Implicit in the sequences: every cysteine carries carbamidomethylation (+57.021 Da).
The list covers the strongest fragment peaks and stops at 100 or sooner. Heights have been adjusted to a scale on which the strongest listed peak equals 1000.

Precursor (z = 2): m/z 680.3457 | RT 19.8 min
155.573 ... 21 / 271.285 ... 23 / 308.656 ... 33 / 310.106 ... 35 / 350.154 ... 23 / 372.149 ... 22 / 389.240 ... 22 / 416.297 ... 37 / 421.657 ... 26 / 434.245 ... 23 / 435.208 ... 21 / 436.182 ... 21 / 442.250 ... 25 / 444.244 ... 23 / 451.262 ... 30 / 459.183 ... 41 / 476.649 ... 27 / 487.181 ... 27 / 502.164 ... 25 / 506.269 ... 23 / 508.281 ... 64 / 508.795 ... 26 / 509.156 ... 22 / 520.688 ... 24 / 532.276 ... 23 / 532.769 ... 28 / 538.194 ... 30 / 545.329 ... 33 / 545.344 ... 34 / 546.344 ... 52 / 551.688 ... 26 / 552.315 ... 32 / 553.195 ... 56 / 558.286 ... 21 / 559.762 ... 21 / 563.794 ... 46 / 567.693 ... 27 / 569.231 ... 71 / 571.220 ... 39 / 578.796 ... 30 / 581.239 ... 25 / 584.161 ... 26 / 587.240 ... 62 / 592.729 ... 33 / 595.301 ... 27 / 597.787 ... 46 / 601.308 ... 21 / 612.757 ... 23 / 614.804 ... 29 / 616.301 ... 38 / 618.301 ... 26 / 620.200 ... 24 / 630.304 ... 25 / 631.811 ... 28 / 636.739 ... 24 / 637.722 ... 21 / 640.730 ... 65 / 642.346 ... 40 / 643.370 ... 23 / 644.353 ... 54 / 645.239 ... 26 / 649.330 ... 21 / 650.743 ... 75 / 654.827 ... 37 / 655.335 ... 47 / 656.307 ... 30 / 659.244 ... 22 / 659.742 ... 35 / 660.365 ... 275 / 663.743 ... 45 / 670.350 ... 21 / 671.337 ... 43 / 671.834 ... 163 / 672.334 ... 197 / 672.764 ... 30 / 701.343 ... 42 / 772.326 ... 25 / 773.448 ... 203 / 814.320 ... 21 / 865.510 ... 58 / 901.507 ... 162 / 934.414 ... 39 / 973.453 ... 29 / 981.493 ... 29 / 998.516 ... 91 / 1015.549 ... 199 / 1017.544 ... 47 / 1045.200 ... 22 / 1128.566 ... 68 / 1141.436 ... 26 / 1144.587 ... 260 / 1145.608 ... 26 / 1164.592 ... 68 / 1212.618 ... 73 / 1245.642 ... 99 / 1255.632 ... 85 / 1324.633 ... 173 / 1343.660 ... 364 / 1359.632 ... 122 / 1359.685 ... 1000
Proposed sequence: NTENQLDELRK, probability 99%
Modified residues: none
Calculated monoisotopic mass: 1358.6790 Da
Share of listed intensity explained: 50%
Cleavages seen: 8 of 10
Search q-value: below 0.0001
Protein: Complement C1q-like protein 2 (LOC106585649, A0A1S3PIR5)
Identified fragments:
1359.685  precursor
660.365  y(5)
1144.587  y(9)
773.448  y(6)
1015.549  y(8)
672.334  precursor-NH3++ iso1
671.834  precursor-NH3++
901.507  y(7)
1245.642  y(10)
998.516  y(8)-NH3
569.231  b(5)-H2O
508.281  y(8)++
587.240  b(5)
563.794  y(9)-H2O++
671.337  precursor-H2O++
459.183  b(4)
416.297  y(3)
545.344  y(4)
451.262  y(7)++
614.804  y(10)-NH3++
442.250  y(7)-H2O++
372.149  ENQ internal

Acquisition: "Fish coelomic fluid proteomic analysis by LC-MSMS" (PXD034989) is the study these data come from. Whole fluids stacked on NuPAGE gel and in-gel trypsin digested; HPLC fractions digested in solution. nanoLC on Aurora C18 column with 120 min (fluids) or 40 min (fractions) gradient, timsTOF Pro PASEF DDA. The proteins underwent trypsin digestion. The data come from timsTOF Pro.